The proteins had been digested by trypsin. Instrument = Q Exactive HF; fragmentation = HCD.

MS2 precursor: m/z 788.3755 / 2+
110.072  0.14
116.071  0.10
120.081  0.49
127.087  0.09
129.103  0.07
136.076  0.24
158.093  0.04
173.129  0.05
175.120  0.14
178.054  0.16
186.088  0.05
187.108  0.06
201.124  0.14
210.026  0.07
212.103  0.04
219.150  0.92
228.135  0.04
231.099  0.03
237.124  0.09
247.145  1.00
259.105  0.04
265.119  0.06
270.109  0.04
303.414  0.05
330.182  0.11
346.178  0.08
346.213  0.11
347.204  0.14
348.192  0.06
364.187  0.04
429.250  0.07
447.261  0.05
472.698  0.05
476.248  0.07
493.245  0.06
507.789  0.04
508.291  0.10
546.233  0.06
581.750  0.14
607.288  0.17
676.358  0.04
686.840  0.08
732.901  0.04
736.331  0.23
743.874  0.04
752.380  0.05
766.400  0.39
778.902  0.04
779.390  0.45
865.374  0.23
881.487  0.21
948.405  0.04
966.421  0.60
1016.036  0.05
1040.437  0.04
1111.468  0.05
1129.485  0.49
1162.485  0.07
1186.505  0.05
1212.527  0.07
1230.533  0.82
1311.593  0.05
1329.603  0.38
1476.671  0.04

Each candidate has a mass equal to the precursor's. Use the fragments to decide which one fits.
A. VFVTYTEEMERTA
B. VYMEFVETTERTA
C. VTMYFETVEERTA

Choose A, VFVTYTEEMERTA. Count the b and y ions that match: 13 for A, 3 for B and 4 for C.

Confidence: high, 99%
Labelled peaks:
120.081 F immonium
136.076 Y immonium
173.129 internal VT-28
201.124 internal VT
219.150 a2
231.099 internal TE
237.124 internal TY-28
247.145 b2
265.119 internal TY
330.182 y3-17
346.178 internal VTY-18
346.213 b3
347.204 y3
348.192 internal FVT
364.187 internal VTY
429.250 b4-18
447.261 b4
476.248 y4
546.233 internal EMER
607.288 y5
736.331 y6
865.374 y7
948.405 y8-18
966.421 y8
1111.468 y9-18
1129.485 y9
1212.527 y10-18
1230.533 y10
1311.593 y11-18
1329.603 y11
1476.671 y12